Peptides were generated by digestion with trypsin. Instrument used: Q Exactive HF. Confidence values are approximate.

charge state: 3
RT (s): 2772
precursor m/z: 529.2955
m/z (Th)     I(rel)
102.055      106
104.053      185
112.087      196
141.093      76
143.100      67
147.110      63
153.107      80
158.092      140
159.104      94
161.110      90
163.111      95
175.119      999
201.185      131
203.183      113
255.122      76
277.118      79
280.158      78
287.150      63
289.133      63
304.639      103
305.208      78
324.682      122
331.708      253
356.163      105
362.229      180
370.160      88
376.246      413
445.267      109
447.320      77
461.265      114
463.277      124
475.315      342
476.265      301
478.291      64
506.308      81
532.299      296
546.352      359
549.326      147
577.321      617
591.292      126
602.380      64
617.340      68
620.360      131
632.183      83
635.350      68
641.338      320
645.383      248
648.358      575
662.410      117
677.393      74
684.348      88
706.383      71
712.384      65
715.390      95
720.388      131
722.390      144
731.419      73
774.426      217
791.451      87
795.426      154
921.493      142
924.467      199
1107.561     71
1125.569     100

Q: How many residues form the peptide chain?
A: Number of residues: 11.

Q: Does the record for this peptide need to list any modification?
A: The answer is yes: an iTRAQ 8-plex tag on the N-terminus.

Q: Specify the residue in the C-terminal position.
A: Arginine [R].

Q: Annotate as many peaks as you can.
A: 175.12 y1, 478.29 y3, 549.33 y4, 662.41 y5, 331.71 y5^2, 791.45 y6, 362.23 b1, 463.28 b2, 577.32 b3, 648.36 b4, 795.43 b5, 924.47 b6, 706.38 b10^2, 158.09 y1-17, 461.27 y3-17, 532.30 y4-17, 645.38 y5-17, 774.43 y6-17, 921.49 y7-17, 445.27 b2-18, 277.12 internal FE, 102.06 imm(E), 112.09 imm(R-17)

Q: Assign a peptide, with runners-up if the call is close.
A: (+304.21)-GTNAFELAFRR
Conf.: 99%

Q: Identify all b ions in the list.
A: b1, b2, b3, b4, b5, b6 and b10.

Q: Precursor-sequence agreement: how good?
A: Calculated m/z: 529.2966; error: -2.1 ppm.

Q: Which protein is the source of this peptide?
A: Elongation factor Ts, mitochondrial (EFTS, A0A9R1KYH3), residues 348 to 358.